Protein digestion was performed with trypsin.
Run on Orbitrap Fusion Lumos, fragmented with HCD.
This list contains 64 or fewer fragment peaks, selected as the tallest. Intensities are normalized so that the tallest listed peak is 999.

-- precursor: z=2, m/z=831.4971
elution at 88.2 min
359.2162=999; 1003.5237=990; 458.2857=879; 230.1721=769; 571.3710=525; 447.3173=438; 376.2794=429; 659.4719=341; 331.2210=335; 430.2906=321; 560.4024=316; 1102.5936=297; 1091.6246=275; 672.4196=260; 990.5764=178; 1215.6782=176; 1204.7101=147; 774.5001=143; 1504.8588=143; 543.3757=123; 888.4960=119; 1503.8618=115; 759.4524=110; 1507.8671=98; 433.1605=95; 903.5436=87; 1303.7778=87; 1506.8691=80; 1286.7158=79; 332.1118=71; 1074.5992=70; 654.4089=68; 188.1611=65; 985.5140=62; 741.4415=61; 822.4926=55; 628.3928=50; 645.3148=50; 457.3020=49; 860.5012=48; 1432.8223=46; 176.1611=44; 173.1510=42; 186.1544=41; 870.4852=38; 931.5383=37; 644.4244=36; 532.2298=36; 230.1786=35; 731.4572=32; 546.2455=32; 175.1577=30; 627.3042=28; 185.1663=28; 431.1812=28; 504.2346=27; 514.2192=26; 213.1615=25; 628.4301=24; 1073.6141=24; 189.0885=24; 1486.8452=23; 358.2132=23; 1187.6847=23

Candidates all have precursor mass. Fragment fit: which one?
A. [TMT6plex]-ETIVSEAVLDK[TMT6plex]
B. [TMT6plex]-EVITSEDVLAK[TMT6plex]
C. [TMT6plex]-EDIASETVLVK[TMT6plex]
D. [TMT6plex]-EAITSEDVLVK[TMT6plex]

(B)

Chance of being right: 0.99
Matched peaks:
359.2162: b1
1003.5237: b7
458.2857: b2
230.1721: cleaved tag
571.3710: b3
447.3173: y2
376.2794: y1
659.4719: y4
331.2210: a1
430.2906: a2
560.4024: y3
1102.5936: b8
1091.6246: y8
672.4196: b4
990.5764: y7
1215.6782: b9
1204.7101: y9
774.5001: y5
543.3757: a3
888.4960: b6
759.4524: b5
433.1605: int TSED
903.5436: y6
1303.7778: y10
1286.7158: b10
332.1118: int SED
1074.5992: y8-NH3
654.4089: b4-H2O
985.5140: b7-H2O
741.4415: b5-H2O
822.4926: p-H2O(2+)
860.5012: a6
870.4852: b6-H2O
644.4244: a4
731.4572: a5
185.1663: int VI-CO
431.1812: int SEDV
213.1615: int VI
1073.6141: y8-H2O
189.0885: int TS
1187.6847: y9-NH3